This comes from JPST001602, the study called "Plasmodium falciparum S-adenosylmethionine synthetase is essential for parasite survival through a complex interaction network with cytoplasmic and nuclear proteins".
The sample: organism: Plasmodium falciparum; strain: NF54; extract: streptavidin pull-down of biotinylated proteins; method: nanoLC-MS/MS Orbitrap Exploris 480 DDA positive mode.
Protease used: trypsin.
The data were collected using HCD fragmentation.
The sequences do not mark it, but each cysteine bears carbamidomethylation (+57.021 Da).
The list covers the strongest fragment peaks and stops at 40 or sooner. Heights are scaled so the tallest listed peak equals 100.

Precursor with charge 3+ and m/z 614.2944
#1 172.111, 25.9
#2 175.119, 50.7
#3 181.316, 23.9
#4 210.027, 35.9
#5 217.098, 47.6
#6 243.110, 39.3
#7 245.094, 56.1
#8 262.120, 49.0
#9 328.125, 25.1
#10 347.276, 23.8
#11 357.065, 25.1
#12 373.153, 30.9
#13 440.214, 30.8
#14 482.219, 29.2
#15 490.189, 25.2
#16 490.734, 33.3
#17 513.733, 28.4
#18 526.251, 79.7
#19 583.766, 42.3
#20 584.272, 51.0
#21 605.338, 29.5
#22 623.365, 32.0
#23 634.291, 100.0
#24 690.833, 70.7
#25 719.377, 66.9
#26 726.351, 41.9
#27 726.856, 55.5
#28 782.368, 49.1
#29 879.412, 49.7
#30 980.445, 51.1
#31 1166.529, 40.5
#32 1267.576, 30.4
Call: FNQALTDATCNSTNKR
Assignment confidence: almost certain
PTMs: only the fixed ones
Calculated mass: 1839.8534 Da
Intensity explained: 71%
Peak assignments: 175.119 y1 | 605.338 y5 | 719.377 y6 | 879.412 y7 | 440.214 y7 2+ | 490.734 y8 2+ | 526.251 y9 2+ | 1166.529 y10 | 583.766 y10 2+ | 1267.576 y11 | 634.291 y11 2+ | 690.833 y12 2+ | 726.351 y13 2+ | 262.120 b2 | 482.219 y8-NH3 2+ | 245.094 b2-NH3 | 373.153 b3-NH3 | 243.110 int NQ | 584.272 y10 2+ iso1 | 726.856 y13 2+ iso1